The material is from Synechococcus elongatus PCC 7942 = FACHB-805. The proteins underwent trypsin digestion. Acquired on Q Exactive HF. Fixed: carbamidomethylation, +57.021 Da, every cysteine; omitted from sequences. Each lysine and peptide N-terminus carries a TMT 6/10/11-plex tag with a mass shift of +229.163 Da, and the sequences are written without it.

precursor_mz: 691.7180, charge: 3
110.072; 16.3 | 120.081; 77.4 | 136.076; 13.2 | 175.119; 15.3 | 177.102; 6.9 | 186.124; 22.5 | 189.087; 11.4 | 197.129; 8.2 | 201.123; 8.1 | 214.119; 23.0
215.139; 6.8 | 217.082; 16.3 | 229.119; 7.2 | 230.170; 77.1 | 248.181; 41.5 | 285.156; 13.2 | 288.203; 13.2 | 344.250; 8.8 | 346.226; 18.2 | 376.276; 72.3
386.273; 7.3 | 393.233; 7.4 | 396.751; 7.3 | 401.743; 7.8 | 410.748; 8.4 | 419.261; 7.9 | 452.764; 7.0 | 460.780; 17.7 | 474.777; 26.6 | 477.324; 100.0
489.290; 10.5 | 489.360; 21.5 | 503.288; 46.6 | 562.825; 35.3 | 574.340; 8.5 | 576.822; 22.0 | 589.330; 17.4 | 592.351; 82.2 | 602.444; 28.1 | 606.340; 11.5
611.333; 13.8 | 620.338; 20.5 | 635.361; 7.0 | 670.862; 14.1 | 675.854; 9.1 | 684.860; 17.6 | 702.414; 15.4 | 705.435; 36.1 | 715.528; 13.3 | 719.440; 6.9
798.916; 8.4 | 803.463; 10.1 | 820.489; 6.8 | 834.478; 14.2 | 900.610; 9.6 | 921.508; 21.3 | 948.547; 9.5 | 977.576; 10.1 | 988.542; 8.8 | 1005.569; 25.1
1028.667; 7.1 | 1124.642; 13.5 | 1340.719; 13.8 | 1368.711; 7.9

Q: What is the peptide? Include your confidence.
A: RGYLTQGFSEIDTK
How sure: 99%
Alternatives: none

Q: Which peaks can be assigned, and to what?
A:
- 376.276: y1
- 477.324: y2
- 592.351: y3
- 705.435: y4
- 834.478: y5
- 921.508: y6
- 386.273: b1
- 719.440: b4
- 820.489: b5
- 410.748: b5 2+
- 948.547: b6
- 474.777: b6 2+
- 1005.569: b7
- 503.288: b7 2+
- 576.822: b8 2+
- 620.338: b9 2+
- 1368.711: b10
- 684.860: b10 2+
- 798.916: b12 2+
- 574.340: y3-H2O
- 589.330: b3-NH3
- 702.414: b4-NH3
- 803.463: b5-NH3
- 401.743: b5-H2O 2+
- 988.542: b7-NH3
- 611.333: b9-H2O 2+
- 675.854: b10-H2O 2+
- 977.576: a7
- 1340.719: a10
- 189.087: internal-SE-CO
- 197.129: internal-LT-H2O
- 201.123: internal-ID-CO
- 215.139: internal-LT
- 217.082: internal-SE
- 229.119: internal-ID
- 120.081: imm(F)
- 136.076: imm(Y)
- 230.170: whole tag

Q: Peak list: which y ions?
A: y1, y2, y3, y4, y5 and y6.